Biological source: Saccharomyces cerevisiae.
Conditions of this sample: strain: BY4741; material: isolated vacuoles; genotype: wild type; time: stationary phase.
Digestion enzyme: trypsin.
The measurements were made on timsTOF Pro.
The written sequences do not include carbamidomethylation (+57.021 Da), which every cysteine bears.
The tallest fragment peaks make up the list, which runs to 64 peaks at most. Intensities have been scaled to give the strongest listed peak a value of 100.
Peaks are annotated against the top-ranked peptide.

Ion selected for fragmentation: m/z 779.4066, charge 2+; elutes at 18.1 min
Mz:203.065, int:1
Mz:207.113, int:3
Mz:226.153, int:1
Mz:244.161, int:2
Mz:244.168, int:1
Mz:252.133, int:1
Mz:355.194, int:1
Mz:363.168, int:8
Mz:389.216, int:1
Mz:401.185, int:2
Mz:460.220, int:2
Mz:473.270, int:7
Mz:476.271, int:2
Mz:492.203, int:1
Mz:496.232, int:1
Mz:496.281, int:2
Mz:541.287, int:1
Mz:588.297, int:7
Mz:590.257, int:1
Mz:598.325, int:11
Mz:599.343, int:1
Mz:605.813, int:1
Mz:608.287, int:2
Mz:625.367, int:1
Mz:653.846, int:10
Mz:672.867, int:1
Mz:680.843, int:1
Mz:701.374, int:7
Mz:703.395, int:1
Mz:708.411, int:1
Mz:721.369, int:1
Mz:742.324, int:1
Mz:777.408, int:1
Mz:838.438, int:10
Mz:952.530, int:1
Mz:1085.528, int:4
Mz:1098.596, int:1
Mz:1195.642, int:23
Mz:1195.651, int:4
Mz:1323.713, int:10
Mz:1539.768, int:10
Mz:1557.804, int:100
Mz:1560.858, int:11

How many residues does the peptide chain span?
13 residues long.

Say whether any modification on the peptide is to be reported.
No.

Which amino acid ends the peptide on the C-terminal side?
Lysine (K)

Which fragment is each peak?
y2 +PK = 244.168; y4 +TQ = 473.270; y5 +D = 588.297; y6 +L = 701.374; y7 +H = 838.438; y8^2 +I = 476.271; y9 +F = 1098.596; y10 +P = 1195.651; y10^2 = 598.325; y11 +Q = 1323.713; b3 +SFQ = 363.168; b4 +P = 460.220; b9 = 1085.528; y2-H2O = 226.153; y3-NH3 = 355.194; y9-NH3^2 = 541.287; y11-NH3^2 = 653.846; b5-NH3 = 590.257; a2 = 207.113; prec = 1557.804

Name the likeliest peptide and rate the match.
SFQPFIHLDTQPK [99%]